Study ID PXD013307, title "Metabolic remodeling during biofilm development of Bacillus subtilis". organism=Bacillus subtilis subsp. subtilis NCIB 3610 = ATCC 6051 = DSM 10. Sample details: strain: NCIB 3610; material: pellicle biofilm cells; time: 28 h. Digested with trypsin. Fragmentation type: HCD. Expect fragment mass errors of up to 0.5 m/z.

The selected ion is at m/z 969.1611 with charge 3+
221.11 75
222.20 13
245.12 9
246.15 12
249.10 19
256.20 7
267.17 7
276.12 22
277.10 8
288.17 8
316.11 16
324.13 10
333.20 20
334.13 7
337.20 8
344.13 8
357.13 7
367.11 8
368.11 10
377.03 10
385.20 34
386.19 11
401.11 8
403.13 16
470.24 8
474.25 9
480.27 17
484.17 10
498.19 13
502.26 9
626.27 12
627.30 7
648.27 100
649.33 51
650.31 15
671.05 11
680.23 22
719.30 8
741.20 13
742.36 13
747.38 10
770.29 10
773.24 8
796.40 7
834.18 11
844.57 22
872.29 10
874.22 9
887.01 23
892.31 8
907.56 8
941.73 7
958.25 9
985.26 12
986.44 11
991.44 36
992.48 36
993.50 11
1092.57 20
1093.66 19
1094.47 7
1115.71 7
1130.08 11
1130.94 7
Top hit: TFKPGTEIQDMIWHETPFVPAFSVK, probability 0.99
Chemical formula: C137H201N31O37S
Mass error: +3.2 ppm
Explained intensity: 43%
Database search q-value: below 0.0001
Source protein: Uncharacterized protein YphF (yphF, P39911)
Precursor neutral mass: 2904.461 Da
Order not shown by the fragments: T1-F2, K3-P4, G5-E15, P17-F18, V24-K25
Assigned peaks: a2 221.11, y2 246.15, b2 249.10, y5²⁺ 276.12, y3-NH3 316.11, y3 333.20, b4 474.25, y4 480.27, y6 648.27, y6 M+1 649.33, y7 747.38, b15²⁺ 907.56, b16²⁺ 958.25, y9 991.44, y10 1092.57